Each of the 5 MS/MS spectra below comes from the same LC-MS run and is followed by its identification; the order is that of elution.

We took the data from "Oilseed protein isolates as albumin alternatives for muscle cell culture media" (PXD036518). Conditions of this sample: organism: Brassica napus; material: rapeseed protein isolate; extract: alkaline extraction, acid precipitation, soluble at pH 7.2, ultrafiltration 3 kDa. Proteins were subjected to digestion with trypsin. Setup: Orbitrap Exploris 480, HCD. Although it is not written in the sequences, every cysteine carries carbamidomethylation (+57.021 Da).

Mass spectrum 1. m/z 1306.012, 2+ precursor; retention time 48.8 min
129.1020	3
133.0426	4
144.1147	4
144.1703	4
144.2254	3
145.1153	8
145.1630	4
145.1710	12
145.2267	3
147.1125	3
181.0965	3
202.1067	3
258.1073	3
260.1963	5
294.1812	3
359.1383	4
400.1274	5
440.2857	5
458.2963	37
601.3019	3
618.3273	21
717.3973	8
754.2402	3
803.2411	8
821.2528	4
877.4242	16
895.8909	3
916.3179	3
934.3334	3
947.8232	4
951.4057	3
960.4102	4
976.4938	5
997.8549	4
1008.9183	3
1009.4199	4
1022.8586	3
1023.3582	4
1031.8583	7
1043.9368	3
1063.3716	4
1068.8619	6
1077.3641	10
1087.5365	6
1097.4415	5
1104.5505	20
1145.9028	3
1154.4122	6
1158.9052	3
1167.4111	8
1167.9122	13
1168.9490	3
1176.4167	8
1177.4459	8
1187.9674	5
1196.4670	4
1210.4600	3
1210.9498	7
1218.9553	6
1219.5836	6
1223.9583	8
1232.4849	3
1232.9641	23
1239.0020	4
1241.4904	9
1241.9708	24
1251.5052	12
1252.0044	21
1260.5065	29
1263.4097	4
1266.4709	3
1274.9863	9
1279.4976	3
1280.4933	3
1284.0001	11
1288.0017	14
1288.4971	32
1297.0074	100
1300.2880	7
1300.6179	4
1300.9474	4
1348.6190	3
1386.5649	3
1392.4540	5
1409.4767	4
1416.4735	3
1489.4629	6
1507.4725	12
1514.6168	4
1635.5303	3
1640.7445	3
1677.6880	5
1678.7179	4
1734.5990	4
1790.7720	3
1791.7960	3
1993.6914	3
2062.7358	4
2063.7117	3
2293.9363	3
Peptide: EQCCNELYQEDQVCVCPTLK, carrying a calcium ion in place of two protons (+37.947 Da) at an undetermined site
Chance of being right: 90%
Observed mass: 2610.009 Da
Identified fragments: {"y1-H2O": 129.1020, "imm. C(cam)": 133.0426, "y1": 147.1125, "b2": 258.1073, "y2": 260.1963, "internal CPT": 359.1383, "b3-H2O": 400.1274, "y4-H2O": 440.2857, "y4": 458.2963, "y5-NH3": 601.3019, "y5": 618.3273, "y6": 717.3973, "b6-H2O": 803.2411, "b6": 821.2528, "y7": 877.4242, "y14^2": 895.8909, "b7-H2O": 916.3179, "b7": 934.3334, "y15-H2O^2": 951.4057, "y15^2": 960.4102, "y8": 976.4938, "y16-NH3^2": 1008.9183, "y16-NH3^2 M+1": 1009.4199, "y17^2": 1097.4415, "y9": 1104.5505, "y18-NH3^2": 1168.9490, "y10": 1219.5836, "y19-H2O^2": 1232.4849, "y19^2": 1241.4904, "precursor-H2O^2": 1297.0074, "y11": 1386.5649, "b10": 1392.4540, "b11-H2O": 1489.4629, "b11": 1507.4725, "y12": 1514.6168, "b12": 1635.5303, "y13": 1677.6880, "b13": 1734.5990, "y14": 1790.7720, "b15": 1993.6914}

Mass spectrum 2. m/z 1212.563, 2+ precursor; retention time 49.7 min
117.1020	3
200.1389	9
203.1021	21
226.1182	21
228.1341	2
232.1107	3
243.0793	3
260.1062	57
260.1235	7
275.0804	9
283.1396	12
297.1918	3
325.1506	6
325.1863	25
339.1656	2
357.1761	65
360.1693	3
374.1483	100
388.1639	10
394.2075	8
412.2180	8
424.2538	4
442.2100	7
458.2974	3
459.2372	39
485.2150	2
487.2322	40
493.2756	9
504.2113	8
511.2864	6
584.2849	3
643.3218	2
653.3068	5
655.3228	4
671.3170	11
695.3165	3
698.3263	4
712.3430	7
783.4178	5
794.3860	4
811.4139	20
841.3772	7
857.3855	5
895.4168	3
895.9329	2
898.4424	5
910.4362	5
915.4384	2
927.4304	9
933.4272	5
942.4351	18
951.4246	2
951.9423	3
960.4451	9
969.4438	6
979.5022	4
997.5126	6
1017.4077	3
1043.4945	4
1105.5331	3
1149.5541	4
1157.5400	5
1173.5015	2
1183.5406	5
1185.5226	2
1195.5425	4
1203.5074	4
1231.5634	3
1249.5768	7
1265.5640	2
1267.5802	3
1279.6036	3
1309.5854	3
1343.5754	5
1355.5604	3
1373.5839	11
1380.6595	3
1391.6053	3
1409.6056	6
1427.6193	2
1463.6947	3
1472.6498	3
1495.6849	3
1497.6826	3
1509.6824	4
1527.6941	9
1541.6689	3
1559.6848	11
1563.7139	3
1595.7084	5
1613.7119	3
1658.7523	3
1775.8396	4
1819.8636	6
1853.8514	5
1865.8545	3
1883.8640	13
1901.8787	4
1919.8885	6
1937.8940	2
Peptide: VCNIPQVSVCPFQK(+162.05)TM(+15.99)PGPS
Chance of being right: 90%
Modified residues: a hexose on K14 and oxidation on M16
Monoisotopic mass: 2423.1171 Da
Matched intensity: 67%
Observed mass: 2423.111 Da
Identified fragments: {"internal NI-CO": 200.1389, "y2": 203.1021, "internal PQ": 226.1182, "internal NI": 228.1341, "a2": 232.1107, "b2": 260.1062, "y3": 260.1235, "internal CN": 275.0804, "internal NIP": 325.1863, "y4-H2O": 339.1656, "y4": 357.1761, "b3": 374.1483, "internal CNI": 388.1639, "internal PQVS": 412.2180, "a4": 459.2372, "internal CNIP": 485.2150, "b4": 487.2322, "y5": 504.2113, "internal PQVSV": 511.2864, "b5": 584.2849, "internal PQVSVC": 671.3170, "b6-NH3": 695.3165, "b6": 712.3430, "a7": 783.4178, "b7-NH3": 794.3860, "b7": 811.4139, "b8": 898.4424, "b14^2": 910.4362, "y16-H2O^2": 960.4451, "y16^2": 969.4438, "b9-H2O": 979.5022, "b9": 997.5126, "b10": 1157.5400, "y10-H2O": 1249.5768, "y10": 1267.5802, "y11-H2O": 1409.6056, "y11": 1427.6193, "y13-H2O": 1595.7084, "y13": 1613.7119, "b14": 1819.8636, "y16-H2O": 1919.8885, "y16": 1937.8940}

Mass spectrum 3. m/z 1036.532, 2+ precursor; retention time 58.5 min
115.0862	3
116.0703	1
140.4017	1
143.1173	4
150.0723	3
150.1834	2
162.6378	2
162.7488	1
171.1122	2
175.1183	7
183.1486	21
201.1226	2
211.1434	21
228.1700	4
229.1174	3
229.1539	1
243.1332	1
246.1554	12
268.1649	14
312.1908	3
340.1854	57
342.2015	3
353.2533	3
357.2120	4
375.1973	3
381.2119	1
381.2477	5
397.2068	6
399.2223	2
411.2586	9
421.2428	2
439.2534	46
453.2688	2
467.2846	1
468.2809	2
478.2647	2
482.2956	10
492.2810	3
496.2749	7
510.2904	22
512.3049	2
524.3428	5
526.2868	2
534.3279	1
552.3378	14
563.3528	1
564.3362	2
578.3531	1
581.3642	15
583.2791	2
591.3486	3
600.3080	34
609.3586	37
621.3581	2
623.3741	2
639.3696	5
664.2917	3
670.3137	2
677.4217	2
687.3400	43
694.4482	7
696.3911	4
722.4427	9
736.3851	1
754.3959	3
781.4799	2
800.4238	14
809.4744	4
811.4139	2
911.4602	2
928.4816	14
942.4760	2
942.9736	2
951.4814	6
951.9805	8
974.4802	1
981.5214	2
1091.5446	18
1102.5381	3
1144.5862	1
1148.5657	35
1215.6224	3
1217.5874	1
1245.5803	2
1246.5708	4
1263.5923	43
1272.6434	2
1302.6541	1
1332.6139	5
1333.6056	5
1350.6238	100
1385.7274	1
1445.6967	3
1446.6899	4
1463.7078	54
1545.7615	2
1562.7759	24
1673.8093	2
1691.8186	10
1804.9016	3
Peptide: GLPLEVISN(+0.98)GYQISPQEAR
Chance of being right: 99%
Modified residues: deamidation on N9
Monoisotopic mass: 2071.0586 Da
Matched intensity: 89%
Observed mass: 2071.049 Da
Identified fragments: {"a2": 143.1173, "b2": 171.1122, "y1": 175.1183, "internal LP-CO": 183.1486, "internal IS": 201.1226, "internal LP": 211.1434, "internal EV": 229.1174, "internal LE": 243.1332, "y2": 246.1554, "b3": 268.1649, "internal PLE": 340.1854, "internal LEV": 342.2015, "a4": 353.2533, "y3": 375.1973, "b4": 381.2477, "internal PLEV": 439.2534, "internal LPLE": 453.2688, "a5": 482.2956, "b5-H2O": 492.2810, "b5": 510.2904, "internal PLEVI": 552.3378, "a6": 581.3642, "y5-NH3": 583.2791, "b6-H2O": 591.3486, "y5": 600.3080, "b6": 609.3586, "internal PLEVIS": 639.3696, "y6-NH3": 670.3137, "y6": 687.3400, "a7": 694.4482, "b7": 722.4427, "a8": 781.4799, "y7": 800.4238, "b8": 809.4744, "y8-NH3": 911.4602, "y8": 928.4816, "y17-H2O^2": 942.4760, "y17-NH3^2": 942.9736, "y17^2": 951.4814, "y17^2 M+1": 951.9805, "b10": 981.5214, "y9": 1091.5446, "b11": 1144.5862, "y10": 1148.5657, "y11-H2O": 1245.5803, "y11-NH3": 1246.5708, "y11": 1263.5923, "b12": 1272.6434, "y12-H2O": 1332.6139, "y12-NH3": 1333.6056, "y12": 1350.6238, "b13": 1385.7274, "y13-H2O": 1445.6967, "y13-NH3": 1446.6899, "y13": 1463.7078, "y14-NH3": 1545.7615, "y14": 1562.7759, "y15-H2O": 1673.8093, "y15": 1691.8186, "y16": 1804.9016}

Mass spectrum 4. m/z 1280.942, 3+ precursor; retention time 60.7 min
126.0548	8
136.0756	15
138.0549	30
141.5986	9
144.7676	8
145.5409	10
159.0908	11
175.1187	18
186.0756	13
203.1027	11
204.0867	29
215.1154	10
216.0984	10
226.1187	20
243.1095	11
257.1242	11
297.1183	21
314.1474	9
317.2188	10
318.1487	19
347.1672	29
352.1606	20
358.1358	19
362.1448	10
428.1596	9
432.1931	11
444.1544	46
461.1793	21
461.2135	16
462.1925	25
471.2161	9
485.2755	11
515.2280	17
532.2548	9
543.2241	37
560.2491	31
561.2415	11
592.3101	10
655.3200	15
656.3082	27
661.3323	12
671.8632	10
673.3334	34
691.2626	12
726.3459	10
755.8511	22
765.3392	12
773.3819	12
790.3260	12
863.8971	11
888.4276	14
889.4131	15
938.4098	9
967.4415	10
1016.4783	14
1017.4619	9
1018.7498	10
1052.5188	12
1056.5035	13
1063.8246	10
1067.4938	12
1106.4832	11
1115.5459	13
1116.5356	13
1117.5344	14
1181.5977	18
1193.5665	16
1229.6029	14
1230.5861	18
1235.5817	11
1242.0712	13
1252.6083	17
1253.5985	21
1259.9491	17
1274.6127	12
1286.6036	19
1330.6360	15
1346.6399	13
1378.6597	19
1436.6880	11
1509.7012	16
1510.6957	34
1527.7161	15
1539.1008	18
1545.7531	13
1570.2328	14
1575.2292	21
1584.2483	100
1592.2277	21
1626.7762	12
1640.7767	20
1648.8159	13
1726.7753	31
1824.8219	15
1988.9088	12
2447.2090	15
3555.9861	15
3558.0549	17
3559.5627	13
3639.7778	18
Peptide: QNAM(+15.99)VLPQWNANANAVLYVTDGEAHVQVVNDN(+0.98)GDR selected as M+1
Chance of being right: 90%
Modified residues: oxidation on M4 and deamidation on N32
Monoisotopic mass: 3838.7969 Da
Matched intensity: 53%
Observed mass: 3839.804 Da (M+1 peak)
Identified fragments: {"imm. Y": 136.0756, "imm. W": 159.0908, "y1": 175.1187, "a2": 215.1154, "internal PQ": 226.1187, "b2": 243.1095, "internal ANA": 257.1242, "b3-NH3": 297.1183, "b3": 314.1474, "internal AM(+15.99)V": 318.1487, "y3": 347.1672, "internal NAM(+15.99)V": 432.1931, "b4-NH3": 444.1544, "b4": 461.1793, "y4": 462.1925, "a5": 532.2548, "b5-NH3": 543.2241, "b5": 560.2491, "b6-H2O": 655.3200, "b6-NH3": 656.3082, "b6": 673.3334, "y6": 691.2626, "y14^2": 755.8511, "y7": 790.3260, "y16^2": 863.8971, "y8": 889.4131, "y9": 1017.4619, "b9-NH3": 1067.4938, "y10": 1116.5356, "y10 M+1": 1117.5344, "y22^2": 1193.5665, "y11-H2O": 1235.5817, "y11": 1253.5985, "precursor-H2O^3": 1274.6127, "y26^2": 1378.6597, "b13-H2O": 1436.6880, "y14": 1510.6957, "y29-H2O^2": 1575.2292, "y29^2": 1584.2483, "y30^2": 1640.7767, "y16": 1726.7753, "b34-NH3^2": 1824.8219, "y18": 1988.9088}

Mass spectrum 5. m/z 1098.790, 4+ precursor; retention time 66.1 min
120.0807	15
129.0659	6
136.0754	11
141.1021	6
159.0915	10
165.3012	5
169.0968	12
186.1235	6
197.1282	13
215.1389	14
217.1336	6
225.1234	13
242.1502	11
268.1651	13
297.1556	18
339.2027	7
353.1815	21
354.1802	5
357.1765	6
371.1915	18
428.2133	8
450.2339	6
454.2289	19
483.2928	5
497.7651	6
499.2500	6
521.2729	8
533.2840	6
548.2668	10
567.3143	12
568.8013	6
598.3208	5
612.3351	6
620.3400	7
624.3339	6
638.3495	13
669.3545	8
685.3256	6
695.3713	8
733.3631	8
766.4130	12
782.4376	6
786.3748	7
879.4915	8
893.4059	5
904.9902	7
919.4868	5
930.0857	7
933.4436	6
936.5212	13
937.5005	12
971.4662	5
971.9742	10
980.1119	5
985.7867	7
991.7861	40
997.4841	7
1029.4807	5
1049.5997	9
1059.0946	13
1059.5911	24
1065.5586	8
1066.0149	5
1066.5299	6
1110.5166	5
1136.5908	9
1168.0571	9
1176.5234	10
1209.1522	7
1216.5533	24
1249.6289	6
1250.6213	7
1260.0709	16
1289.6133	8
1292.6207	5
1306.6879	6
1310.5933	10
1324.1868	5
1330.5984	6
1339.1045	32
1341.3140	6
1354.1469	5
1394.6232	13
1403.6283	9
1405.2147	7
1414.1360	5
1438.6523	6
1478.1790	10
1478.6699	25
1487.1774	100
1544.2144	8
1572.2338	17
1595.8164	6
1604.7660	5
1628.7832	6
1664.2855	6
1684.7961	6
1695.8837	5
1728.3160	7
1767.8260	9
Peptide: ELQPAVADIGAALGLPAQGTSPDSDHIYSEVLNEFTHGSQEK
Chance of being right: 90%
Modified residues: none
Monoisotopic mass: 4391.1194 Da
Matched intensity: 66%
Observed mass: 4391.131 Da
Identified fragments: {"imm. F": 120.0807, "internal GA": 129.0659, "imm. Y": 136.0754, "internal PA-CO": 141.1021, "internal PA": 169.0968, "a2": 215.1389, "b2-H2O": 225.1234, "internal LQ": 242.1502, "internal PAV": 268.1651, "internal QPA": 297.1556, "internal LQP": 339.2027, "b3-H2O": 353.1815, "internal PAQG": 354.1802, "internal LNE": 357.1765, "b3": 371.1915, "b4-H2O": 450.2339, "internal PAVAD": 454.2289, "b5-H2O": 521.2729, "y5": 548.2668, "internal PAVADI": 567.3143, "b6-H2O": 620.3400, "b6": 638.3495, "y6": 685.3256, "y7": 786.3748, "b9-H2O": 919.4868, "y8": 933.4436, "b9": 937.5005, "y27^3": 991.7861, "y28^3": 1029.4807, "b11": 1065.5586, "y41^4": 1066.5299, "y19^2": 1110.5166, "b12": 1136.5908, "y10": 1176.5234, "y21^2": 1216.5533, "y22^2": 1260.0709, "y11": 1289.6133, "b14": 1306.6879, "y23^2": 1310.5933, "y24-NH3^2": 1330.5984, "y24^2": 1339.1045, "y39^3": 1341.3140, "y25-NH3^2": 1394.6232, "y26^2": 1438.6523, "y27-H2O^2": 1478.1790, "y27-NH3^2": 1478.6699, "y27^2": 1487.1774, "y29^2": 1572.2338, "y14": 1604.7660, "y30^2": 1628.7832, "y31^2": 1664.2855, "y33^2": 1728.3160, "y15": 1767.8260}